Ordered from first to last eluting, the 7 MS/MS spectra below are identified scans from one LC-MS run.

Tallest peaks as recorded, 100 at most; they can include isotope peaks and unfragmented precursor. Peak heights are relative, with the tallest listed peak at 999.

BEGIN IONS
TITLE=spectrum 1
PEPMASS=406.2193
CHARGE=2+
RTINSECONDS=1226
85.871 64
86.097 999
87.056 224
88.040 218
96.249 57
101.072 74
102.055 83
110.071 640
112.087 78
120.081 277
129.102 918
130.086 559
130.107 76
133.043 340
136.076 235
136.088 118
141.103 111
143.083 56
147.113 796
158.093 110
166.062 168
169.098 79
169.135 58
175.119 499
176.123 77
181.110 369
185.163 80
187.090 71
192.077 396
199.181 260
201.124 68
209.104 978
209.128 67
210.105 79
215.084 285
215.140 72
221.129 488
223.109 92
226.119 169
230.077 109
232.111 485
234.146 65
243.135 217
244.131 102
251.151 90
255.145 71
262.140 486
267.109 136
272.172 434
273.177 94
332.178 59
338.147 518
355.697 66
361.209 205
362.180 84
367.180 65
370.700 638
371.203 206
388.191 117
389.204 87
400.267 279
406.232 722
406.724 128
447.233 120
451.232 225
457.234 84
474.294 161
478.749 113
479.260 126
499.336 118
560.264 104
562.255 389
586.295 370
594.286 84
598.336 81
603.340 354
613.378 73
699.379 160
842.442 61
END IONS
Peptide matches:
1. AHELVDK [almost certain, 99%]
Fragment annotation:
- immonium L/I, 86.097
- b2, 209.104
- y1-H2O, 129.102
- y1, 147.113
- immonium H, 110.071
- y6(2+), 370.700
- y1-NH3, 130.086
- b3, 338.147
- y2, 262.140
- a2, 181.110
- y5, 603.340
- b4, 451.232
- immonium D, 88.040
- int(EL), 243.135
- y6(2+) M+1, 371.203
- y3, 361.209
- b4(2+), 226.119
- y4, 474.294
- int(HE), 267.109
- int(HELV), 479.260
- y2-H2O, 244.131
- immonium E, 102.055
- b2 M+1, 210.105
- y1-H2O M+1, 130.107
- int(EL-CO), 215.140

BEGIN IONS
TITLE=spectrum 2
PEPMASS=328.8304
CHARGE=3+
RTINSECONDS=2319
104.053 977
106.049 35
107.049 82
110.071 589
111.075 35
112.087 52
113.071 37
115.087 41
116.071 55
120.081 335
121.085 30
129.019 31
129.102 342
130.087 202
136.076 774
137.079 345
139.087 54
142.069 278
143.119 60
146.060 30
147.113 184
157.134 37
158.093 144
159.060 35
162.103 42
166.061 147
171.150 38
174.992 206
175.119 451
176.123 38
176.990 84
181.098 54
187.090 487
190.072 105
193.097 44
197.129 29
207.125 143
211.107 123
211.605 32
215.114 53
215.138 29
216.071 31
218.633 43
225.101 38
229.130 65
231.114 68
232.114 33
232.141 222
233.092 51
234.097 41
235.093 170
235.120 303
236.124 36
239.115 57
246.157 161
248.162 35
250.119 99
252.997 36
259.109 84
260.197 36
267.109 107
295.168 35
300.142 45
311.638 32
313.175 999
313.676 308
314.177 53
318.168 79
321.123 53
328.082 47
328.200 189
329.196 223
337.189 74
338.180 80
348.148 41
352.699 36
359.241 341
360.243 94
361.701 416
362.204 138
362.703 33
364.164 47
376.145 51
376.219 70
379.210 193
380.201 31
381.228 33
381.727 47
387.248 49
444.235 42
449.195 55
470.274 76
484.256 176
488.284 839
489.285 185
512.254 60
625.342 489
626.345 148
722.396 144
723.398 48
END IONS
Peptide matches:
1. MMPHELAR [almost certain, 99%]
Fragment annotation:
- y5(2+), 313.175
- immonium M, 104.053
- y4, 488.284
- immonium H, 110.071
- y5, 625.342
- y1, 175.119
- y6(2+), 361.701
- y3, 359.241
- y5(2+) M+1, 313.676
- int(PH), 235.120
- y4 M+1, 489.285
- a2, 235.093
- y2, 246.157
- y5 M+1, 626.345
- y1-NH3, 158.093
- y6, 722.396
- int(PH-CO), 207.125
- y6(2+) M+1, 362.204
- int(HE), 267.109
- y3 M+1, 360.243
- y4-H2O, 470.274
- y2-NH3, 229.130
- int(HE-CO), 239.115
- y5(2+) M+2, 314.177
- immonium R-NH3, 112.087
- y6 M+1, 723.398
- int(PHE), 364.164
- y1 M+1, 176.123
- y6-H2O(2+), 352.699
- int(PH) M+1, 236.124
- immonium H M+1, 111.075
- y6(2+) M+2, 362.703

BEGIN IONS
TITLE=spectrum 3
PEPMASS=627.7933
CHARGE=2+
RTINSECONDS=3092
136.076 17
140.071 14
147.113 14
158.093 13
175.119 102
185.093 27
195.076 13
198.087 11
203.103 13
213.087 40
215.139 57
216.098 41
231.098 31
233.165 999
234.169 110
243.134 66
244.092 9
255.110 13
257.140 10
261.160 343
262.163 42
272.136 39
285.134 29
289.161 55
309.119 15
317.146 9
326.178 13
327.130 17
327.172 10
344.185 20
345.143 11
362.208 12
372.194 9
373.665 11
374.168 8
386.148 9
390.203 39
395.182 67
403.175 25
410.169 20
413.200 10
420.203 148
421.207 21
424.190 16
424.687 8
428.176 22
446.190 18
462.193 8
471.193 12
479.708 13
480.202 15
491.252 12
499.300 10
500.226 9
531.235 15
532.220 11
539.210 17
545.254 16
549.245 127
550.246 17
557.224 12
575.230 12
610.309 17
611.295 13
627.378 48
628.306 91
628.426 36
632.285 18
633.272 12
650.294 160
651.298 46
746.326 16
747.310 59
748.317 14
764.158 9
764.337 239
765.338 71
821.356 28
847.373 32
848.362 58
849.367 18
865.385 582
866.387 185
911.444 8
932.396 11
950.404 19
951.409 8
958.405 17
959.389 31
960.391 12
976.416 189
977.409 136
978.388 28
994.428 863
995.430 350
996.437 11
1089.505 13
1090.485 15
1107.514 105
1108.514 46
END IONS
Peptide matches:
1. FLETNTEMNR [almost certain, 99%]
Fragment annotation:
- a2, 233.165
- y8, 994.428
- y7, 865.385
- y8 M+1, 995.430
- b2, 261.160
- y6, 764.337
- y8-H2O, 976.416
- y7 M+1, 866.387
- y5, 650.294
- y3, 420.203
- y4, 549.245
- a2 M+1, 234.169
- y9, 1107.514
- y1, 175.119
- y6 M+1, 765.338
- int(LE), 243.134
- y6-NH3, 747.310
- y7-NH3, 848.362
- int(LE-CO), 215.139
- y2, 289.161
- y9 M+1, 1108.514
- y5 M+1, 651.298
- b2 M+1, 262.163
- int(TN), 216.098
- int(ET-H2O), 213.087
- b3, 390.203
- y2-NH3, 272.136
- y7-H2O, 847.373
- int(ET), 231.098
- y3-NH3, 403.175
- y3 M+1, 421.207
- int(LET), 344.185
- y7-NH3 M+1, 849.367
- y5-H2O, 632.285
- int(ETNT), 446.190
- int(ETN-H2O), 327.130
- y4 M+1, 550.246
- y9-H2O(2+), 545.254
- y7-H2O(2+), 424.190
- y6-H2O, 746.326
- y4-H2O, 531.235
- y9-NH3, 1090.485
- y6-NH3 M+1, 748.317
- y9-H2O, 1089.505
- int(ET-CO), 203.103
- y1-NH3, 158.093
- a3, 362.208
- y5-NH3, 633.272
- b4, 491.252
- int(TN-H2O), 198.087
- int(ETN), 345.143
- y6-H2O(2+), 373.665
- y4-NH3, 532.220
- y8 M+2, 996.437
- int(TNT), 317.146
- b3-H2O, 372.194
- y6-H2O(2+) M+1, 374.168

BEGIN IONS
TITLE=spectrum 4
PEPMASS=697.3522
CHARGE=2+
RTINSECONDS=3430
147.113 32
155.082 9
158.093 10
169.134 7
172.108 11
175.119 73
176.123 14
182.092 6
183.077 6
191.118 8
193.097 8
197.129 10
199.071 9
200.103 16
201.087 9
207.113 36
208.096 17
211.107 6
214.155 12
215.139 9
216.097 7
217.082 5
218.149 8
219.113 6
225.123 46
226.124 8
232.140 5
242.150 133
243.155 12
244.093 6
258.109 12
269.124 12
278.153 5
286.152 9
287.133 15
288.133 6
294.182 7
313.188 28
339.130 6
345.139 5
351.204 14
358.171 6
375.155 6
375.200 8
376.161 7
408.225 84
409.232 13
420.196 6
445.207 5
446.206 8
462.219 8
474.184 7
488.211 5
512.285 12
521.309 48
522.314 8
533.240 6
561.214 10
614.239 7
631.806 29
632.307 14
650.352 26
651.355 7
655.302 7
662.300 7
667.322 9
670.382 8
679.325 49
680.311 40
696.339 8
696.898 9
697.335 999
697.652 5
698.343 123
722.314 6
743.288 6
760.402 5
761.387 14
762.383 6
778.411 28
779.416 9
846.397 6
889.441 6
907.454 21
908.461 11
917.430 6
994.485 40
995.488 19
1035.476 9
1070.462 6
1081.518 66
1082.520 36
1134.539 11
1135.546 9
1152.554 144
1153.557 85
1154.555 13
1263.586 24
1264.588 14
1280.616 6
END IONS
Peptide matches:
1. IQASSEQEIGGFK [almost certain, 99%]
Fragment annotation:
- y11, 1152.554
- b2, 242.150
- y11 M+1, 1153.557
- y4, 408.225
- y10, 1081.518
- y5, 521.309
- b2-NH3, 225.123
- y9, 994.485
- y10 M+1, 1082.520
- y1, 147.113
- y12-H2O(2+), 631.806
- b3, 313.188
- y7, 778.411
- y6, 650.352
- y12-NH3, 1263.586
- y8, 907.454
- y9 M+1, 995.488
- int(QA), 200.103
- int(QAS), 287.133
- y12-H2O(2+) M+1, 632.307
- y12-NH3 M+1, 1264.588
- y3, 351.204
- y7-NH3, 761.387
- y4 M+1, 409.232
- y11 M+2, 1154.555
- b2 M+1, 243.155
- int(QAS-H2O), 269.124
- int(EQ), 258.109
- a2, 214.155
- y11-H2O, 1134.539
- int(QA-CO), 172.108
- y8 M+1, 908.461
- int(SE-H2O), 199.071
- y11-H2O M+1, 1135.546
- y7 M+1, 779.416
- y5 M+1, 522.314
- b2-NH3 M+1, 226.124
- y6 M+1, 651.355
- int(SEQE), 474.184
- y2, 294.182
- y8-H2O, 889.441
- int(QAS) M+1, 288.133
- y12, 1280.616
- int(SEQ), 345.139
- int(SE), 217.082
- y7-H2O, 760.402

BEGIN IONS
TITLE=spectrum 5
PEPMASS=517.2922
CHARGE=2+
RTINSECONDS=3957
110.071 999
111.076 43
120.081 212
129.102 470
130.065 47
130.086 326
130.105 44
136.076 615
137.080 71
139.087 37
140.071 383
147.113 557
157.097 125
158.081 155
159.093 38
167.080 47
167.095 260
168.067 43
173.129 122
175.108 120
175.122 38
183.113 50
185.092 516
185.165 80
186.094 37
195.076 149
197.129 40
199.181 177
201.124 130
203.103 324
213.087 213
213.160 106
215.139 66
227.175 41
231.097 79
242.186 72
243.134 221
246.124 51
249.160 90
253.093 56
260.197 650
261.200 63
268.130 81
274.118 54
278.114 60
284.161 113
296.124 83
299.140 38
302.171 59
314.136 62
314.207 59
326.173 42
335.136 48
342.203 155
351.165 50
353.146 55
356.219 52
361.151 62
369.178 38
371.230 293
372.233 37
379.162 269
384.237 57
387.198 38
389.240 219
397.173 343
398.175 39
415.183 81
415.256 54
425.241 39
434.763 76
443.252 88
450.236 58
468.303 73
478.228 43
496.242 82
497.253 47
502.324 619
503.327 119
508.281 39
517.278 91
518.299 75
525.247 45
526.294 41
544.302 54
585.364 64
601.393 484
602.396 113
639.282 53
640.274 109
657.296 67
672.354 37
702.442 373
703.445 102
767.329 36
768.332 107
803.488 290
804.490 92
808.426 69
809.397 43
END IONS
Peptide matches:
1. ETTTVLELK [almost certain, 99%]
Fragment annotation:
- y2, 260.197
- y4, 502.324
- y1, 147.113
- y5, 601.393
- y1-H2O, 129.102
- y6, 702.442
- y1-NH3, 130.086
- a2, 203.103
- y3-H2O, 371.230
- y7, 803.488
- y3, 389.240
- b2-H2O, 213.087
- int(VLE), 342.203
- y4 M+1, 503.327
- int(TTV-H2O), 284.161
- y5 M+1, 602.396
- y6 M+1, 703.445
- y7 M+1, 804.490
- int(TVLE), 443.252
- b4-H2O, 415.183
- b2, 231.097
- y2-H2O, 242.186
- y2 M+1, 261.200
- b3-H2O, 314.136
- int(TVL), 314.207
- int(TTV), 302.171
- int(TTVL), 415.256
- int(LEL), 356.219
- y1-H2O M+1, 130.105
- y3-H2O M+1, 372.233

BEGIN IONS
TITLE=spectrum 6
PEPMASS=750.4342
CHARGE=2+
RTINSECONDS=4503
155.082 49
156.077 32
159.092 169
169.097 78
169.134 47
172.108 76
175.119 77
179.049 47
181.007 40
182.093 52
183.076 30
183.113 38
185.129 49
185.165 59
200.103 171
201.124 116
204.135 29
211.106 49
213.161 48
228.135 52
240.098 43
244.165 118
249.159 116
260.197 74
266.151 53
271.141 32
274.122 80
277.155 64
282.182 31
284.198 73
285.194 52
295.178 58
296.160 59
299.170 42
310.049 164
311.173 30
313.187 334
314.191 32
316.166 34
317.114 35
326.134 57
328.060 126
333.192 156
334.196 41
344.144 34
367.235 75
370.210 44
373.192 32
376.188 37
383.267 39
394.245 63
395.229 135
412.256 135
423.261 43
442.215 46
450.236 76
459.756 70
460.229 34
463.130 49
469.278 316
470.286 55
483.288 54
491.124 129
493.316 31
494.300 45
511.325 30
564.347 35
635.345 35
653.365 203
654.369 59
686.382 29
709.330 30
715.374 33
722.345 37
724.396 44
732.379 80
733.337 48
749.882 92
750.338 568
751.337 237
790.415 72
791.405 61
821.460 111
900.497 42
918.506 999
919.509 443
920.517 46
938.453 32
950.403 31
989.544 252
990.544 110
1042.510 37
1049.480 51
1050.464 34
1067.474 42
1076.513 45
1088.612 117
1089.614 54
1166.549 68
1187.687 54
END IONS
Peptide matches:
1. QALVVAPPAPSPPAGK [almost certain, 99%]
Fragment annotation:
- y10, 918.506
- y10 M+1, 919.509
- b3, 313.187
- y5, 469.278
- y11, 989.544
- y7, 653.365
- b2, 200.103
- b4-NH3, 395.229
- b4, 412.256
- y12, 1088.612
- y9, 821.460
- y11 M+1, 990.544
- int(AP), 169.097
- a2, 172.108
- int(PPAPS), 450.236
- int(VVAP), 367.235
- int(ALV), 284.198
- y10(2+), 459.756
- b4-H2O, 394.245
- y7 M+1, 654.369
- int(LV-CO), 185.165
- b3-NH3, 296.160
- b3-H2O, 295.178
- y5 M+1, 470.286
- y13, 1187.687
- y12 M+1, 1089.614
- int(APP), 266.151
- b2-H2O, 182.093
- a3, 285.194
- int(AL), 185.129
- int(LV), 213.161
- y10 M+2, 920.517
- b5-NH3, 494.300
- y8, 724.396
- y10-H2O, 900.497
- int(ALVV), 383.267
- b6-H2O, 564.347
- b3 M+1, 314.191
- b5-H2O, 493.316
- b2-NH3, 183.076
- b5, 511.325
- y2, 204.135

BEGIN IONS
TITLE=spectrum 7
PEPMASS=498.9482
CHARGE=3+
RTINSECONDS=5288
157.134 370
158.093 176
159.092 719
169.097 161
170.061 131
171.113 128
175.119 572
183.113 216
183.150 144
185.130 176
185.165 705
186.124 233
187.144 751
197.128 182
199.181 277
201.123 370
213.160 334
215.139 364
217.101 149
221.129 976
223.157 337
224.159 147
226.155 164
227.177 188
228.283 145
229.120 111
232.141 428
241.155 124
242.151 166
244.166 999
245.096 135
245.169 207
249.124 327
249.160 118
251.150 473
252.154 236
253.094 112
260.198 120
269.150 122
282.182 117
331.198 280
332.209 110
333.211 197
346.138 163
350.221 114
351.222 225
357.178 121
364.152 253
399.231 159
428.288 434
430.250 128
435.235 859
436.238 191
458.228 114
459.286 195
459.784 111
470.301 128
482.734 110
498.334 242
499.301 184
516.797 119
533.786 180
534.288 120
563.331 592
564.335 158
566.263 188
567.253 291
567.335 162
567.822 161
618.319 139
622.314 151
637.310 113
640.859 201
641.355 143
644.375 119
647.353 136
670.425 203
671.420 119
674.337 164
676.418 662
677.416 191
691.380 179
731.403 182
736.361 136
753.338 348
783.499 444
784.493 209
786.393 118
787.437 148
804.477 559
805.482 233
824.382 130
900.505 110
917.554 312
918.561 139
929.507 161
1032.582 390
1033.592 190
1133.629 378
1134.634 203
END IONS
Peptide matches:
1. ITFTDLQLKPYR [almost certain, 99%]
Fragment annotation:
- y3, 435.235
- a2, 187.144
- y5, 676.418
- y4, 563.331
- y1, 175.119
- y6, 804.477
- y8, 1032.582
- y9, 1133.629
- b2, 215.139
- y7, 917.554
- int(FTD), 364.152
- y6 M+1, 805.482
- y9 M+1, 1134.634
- y10(2+), 640.859
- y7(2+), 459.286
- y5 M+1, 677.416
- y3 M+1, 436.238
- y8 M+1, 1033.592
- b2-H2O, 197.128
- y11(2+), 691.380
- y1-NH3, 158.093
- int(FTD-H2O), 346.138
- y4 M+1, 564.335
- y6-NH3, 787.437
- y10(2+) M+1, 641.355
- y7 M+1, 918.561
- int(DLQ), 357.178
- y8(2+), 516.797
- int(TDLQ), 458.228
- y7(2+) M+1, 459.784

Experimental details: Organism of origin: Bombyx mori. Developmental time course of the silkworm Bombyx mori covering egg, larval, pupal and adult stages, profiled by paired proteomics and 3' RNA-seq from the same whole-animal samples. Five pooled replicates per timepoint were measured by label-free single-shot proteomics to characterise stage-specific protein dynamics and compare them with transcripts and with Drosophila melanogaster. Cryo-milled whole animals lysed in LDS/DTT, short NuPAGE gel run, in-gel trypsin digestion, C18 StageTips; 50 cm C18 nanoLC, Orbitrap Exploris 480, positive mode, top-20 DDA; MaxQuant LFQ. The sample: material: whole animal; time: egg, freshly laid (white); stage: egg. Protein cleavage by trypsin. Mass spectrometer Orbitrap Exploris 480, fragmentation HCD.